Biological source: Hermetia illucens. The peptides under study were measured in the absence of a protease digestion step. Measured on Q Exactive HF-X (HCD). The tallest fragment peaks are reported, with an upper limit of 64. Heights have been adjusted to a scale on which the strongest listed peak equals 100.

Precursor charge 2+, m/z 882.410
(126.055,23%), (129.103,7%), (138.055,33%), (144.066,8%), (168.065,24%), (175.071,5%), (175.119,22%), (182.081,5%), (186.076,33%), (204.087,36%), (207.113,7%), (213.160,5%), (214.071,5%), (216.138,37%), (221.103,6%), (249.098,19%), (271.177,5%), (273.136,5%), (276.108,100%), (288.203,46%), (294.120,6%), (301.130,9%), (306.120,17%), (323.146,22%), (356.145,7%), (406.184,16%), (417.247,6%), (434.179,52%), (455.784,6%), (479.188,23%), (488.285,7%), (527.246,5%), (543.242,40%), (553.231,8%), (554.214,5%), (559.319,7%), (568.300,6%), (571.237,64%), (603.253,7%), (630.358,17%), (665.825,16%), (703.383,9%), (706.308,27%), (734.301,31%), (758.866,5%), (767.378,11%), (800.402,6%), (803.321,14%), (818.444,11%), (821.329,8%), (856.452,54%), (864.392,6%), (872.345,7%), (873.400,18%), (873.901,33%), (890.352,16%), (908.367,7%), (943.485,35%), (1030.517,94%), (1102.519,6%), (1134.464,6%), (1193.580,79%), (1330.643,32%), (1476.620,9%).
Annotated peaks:
y1 +R: 175.12
y2 +I: 288.20
y3 +E: 417.25
y4 +A: 488.29
y5 +A: 559.32
y6 +A: 630.36
y8 +PE: 856.45
y9 +S: 943.49
y10 +S: 1030.52
y11 +Y: 1193.58
y12 +H: 1330.64
y12^2+: 665.83
b2 +(pyro)-QH: 249.10
b3 +G: 306.12
b4 +Q: 434.18
b5 +H: 571.24
b6 +Y: 734.30
b7 +S: 821.33
b8 +S: 908.37
b10 +PE: 1134.46
b11^2+ +A: 603.25
b14 +AAE: 1476.62
y2-NH3: 271.18
b5-H2O: 553.23
b5-NH3: 554.21
b7-H2O: 803.32
b8-H2O: 890.35
a2: 221.10
a4: 406.18
a5: 543.24
a6: 706.31
parent-H2O^2+: 873.40
parent-NH3^2+: 873.90
internal SS: 175.07
internal HY-CO: 273.14
internal HY: 301.13
internal HGQ: 323.15
Suggested sequence: (pyro)-QHGQHYSSPEAAAEIR
Posterior probability: 0.99
Next best: none close
Modifications: cyclisation to pyroglutamate on the N-terminus
Formula: C75H110N24O26
Monoisotopic mass: 1762.8023 Da
Matched intensity: 66%
Bond coverage: 13 of 15
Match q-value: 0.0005
Order not shown by the fragments: Q1-H2, P9-E10